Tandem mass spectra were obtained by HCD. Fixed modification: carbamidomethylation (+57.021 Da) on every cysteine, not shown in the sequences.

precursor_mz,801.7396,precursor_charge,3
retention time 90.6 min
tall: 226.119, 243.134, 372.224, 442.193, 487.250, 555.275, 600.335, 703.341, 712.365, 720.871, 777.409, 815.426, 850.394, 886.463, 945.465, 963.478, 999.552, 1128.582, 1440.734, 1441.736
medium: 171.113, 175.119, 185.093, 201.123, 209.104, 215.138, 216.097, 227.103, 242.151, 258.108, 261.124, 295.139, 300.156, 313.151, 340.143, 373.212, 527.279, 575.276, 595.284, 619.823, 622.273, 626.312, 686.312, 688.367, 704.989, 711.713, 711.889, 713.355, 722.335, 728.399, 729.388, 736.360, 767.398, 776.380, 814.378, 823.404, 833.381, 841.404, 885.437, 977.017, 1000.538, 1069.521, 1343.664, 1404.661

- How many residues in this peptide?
  22 residues.

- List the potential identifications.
  LESSTGFQIPSQELASQIDPQK (99%)

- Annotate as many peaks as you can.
  372.224: y3, 487.250: y4, 600.335: y5, 728.399: y6, 815.426: y7, 886.463: y8, 999.552: y9, 1128.582: y10, 1440.734: y13, 720.871: y13 2+, 777.409: y14 2+, 243.134: b2, 722.335: b7, 850.394: b8, 963.478: b9, 1404.661: b13, 619.823: y11-H2O 2+, 945.465: b9-H2O, 215.138: a2, 185.093: int PS, 216.097: int SQ, 226.119: int PQ, 242.151: int QI, 258.108: int QE, 295.139: int PSQ-H2O, 313.151: int PSQ, 442.193: int PSQE, 555.275: int PSQEL, 626.312: int PSQELA, 1441.736: y13 isotope

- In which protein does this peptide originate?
  Zinc finger protein 281 (ZNF281, Q9Y2X9), residues 797 to 818.

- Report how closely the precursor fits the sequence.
  The calculated m/z equals 801.7395; accordingly, the error equals +0.2 ppm.

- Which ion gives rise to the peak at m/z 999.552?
  Assignment for m/z 999.552: y9, i.e. the last 9 residues (LASQIDPQK), charge 1+.